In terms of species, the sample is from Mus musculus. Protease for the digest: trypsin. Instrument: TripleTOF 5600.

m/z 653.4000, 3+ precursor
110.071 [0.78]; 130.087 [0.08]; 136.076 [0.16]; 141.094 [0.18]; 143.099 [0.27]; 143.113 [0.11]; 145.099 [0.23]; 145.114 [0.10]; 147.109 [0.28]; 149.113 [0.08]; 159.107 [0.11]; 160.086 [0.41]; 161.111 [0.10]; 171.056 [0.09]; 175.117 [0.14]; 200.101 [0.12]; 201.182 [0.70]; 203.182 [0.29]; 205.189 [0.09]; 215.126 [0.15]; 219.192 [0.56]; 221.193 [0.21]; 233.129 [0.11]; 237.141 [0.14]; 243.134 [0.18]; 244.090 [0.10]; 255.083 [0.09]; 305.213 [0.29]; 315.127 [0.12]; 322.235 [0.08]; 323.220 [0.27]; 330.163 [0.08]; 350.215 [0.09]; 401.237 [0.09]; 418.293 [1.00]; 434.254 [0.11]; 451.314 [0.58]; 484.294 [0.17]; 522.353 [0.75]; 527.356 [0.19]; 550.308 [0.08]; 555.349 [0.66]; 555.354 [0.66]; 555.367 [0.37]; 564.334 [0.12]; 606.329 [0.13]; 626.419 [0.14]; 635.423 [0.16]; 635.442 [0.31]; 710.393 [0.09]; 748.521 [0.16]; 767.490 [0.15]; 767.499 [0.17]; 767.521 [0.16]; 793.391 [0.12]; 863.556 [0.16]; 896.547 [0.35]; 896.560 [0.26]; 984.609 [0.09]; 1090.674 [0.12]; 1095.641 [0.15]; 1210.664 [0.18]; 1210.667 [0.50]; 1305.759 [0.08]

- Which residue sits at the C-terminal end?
  K, that is, lysine.

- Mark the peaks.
  110.071 immonium H
200.101 AQ internal
243.134 LE internal
244.090 QD internal
305.213 cleaved tag
315.127 AQD internal
350.215 HVL internal
418.293 b1
451.314 y1
484.294 b6++
522.353 y2
527.356 a2
555.354 b2
626.419 a3
635.442 y3
748.521 y4
767.499 b4
863.556 y5
896.547 b5
1095.641 b7
1210.667 b8

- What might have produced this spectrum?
  - [+304.2054]-IHVLEAQDLIAK[+304.2054] (confident, 99%)